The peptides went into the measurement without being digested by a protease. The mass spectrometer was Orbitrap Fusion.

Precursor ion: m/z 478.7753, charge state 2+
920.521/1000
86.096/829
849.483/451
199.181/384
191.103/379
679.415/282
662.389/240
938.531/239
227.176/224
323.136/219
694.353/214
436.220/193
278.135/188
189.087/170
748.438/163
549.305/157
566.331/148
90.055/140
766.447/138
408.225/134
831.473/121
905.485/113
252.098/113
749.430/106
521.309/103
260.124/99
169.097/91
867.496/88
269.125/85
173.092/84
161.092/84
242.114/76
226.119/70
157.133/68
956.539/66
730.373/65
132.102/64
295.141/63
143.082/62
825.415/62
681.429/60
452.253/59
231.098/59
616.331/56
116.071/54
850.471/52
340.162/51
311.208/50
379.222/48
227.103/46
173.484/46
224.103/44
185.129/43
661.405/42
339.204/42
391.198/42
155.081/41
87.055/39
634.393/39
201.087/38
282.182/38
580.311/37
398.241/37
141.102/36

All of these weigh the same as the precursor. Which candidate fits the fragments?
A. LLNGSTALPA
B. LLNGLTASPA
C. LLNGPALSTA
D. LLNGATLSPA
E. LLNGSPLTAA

C, i.e. LLNGPALSTA. Looking at matched b and y ions, we get 6 for A, 6 for B, 11 for C, 6 for D and 7 for E.

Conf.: high, 99%
Interpreted peaks: 90.06 [y1]; 191.10 [y2]; 278.14 [y3]; 616.33 [y7]; 730.37 [y8]; 227.18 [b2]; 398.24 [b4]; 566.33 [b6]; 679.42 [b7]; 766.45 [b8]; 867.50 [b9]; 173.09 [y2-H2O]; 260.12 [y3-H2O]; 549.31 [b6-NH3]; 661.41 [b7-H2O]; 662.39 [b7-NH3]; 748.44 [b8-H2O]; 849.48 [b9-H2O]; 850.47 [b9-NH3]; 199.18 [a2]; 956.54 [precursor]; 141.10 [PA-CO internal]; 155.08 [GP internal]; 157.13 [AL-CO internal]; 161.09 [ST-CO internal]; 169.10 [PA internal]; 185.13 [AL internal]; 189.09 [ST internal]; 226.12 [GPA internal]; 269.13 [NGP internal]; 282.18 [PAL internal]; 339.20 [GPAL internal]; 340.16 [NGPA internal]; 86.10 [immonium L/I]; 87.06 [immonium N]